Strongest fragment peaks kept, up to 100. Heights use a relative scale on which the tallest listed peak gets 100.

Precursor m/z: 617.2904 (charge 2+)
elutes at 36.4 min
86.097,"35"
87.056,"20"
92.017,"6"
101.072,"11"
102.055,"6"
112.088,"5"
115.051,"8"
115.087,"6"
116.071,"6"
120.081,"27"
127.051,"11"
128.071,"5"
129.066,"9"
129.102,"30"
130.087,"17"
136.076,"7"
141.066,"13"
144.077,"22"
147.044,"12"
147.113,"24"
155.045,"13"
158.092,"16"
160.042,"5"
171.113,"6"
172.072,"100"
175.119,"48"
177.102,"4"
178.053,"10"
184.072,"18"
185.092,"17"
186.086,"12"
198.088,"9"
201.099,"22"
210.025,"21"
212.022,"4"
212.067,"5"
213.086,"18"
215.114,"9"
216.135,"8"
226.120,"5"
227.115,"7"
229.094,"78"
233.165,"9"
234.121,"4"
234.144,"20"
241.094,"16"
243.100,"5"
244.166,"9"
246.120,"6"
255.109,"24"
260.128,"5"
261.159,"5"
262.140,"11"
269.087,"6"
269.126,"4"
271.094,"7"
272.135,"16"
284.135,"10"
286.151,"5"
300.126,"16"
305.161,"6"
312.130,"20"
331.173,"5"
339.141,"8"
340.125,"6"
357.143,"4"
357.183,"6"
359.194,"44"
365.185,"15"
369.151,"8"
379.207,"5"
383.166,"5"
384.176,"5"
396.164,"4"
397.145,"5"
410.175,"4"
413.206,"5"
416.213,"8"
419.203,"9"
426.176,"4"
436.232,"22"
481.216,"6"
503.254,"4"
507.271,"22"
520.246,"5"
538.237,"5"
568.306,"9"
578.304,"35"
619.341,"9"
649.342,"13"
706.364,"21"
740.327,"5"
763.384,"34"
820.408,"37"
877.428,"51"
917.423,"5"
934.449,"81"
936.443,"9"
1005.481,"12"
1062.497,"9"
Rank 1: [Carbamidomethyl]-GGGAGGGGGAAAGGFR
Match confidence: 80%
Close rivals: none close
Neutral mass: 1232.566 Da
Labelled peaks: 87.056 a1, 101.072 GA-CO internal, 112.088 immonium R-NH3, 115.051 b1, 120.081 immonium F, 129.066 GA internal, 144.077 a2, 158.092 y1-NH3, 172.072 b2, 175.119 y1, 186.086 GGA internal, 201.099 a3, 229.094 b3, 305.161 y2-NH3, 339.141 b5-H2O, 379.207 y3, 396.164 b6-H2O, 419.203 y4-NH3, 436.232 y4, 507.271 y5, 578.304 y6, 649.342 y7, 706.364 y8, 763.384 y9, 820.408 y10, 877.428 y11, 917.423 y12-NH3, 934.449 y12, 1005.481 y13, 1062.497 y14

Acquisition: Biological source: Mycolicibacterium smegmatis MC2 155. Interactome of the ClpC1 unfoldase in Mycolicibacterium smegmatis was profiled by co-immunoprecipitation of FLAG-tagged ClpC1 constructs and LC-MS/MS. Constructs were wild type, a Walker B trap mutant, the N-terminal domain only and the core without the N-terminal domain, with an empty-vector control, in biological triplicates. Recorded for this sample: strain: MC2155; treatment: anti-FLAG co-immunoprecipitation. Enzyme used for proteolysis: trypsin. Instrument for these spectra: Q Exactive.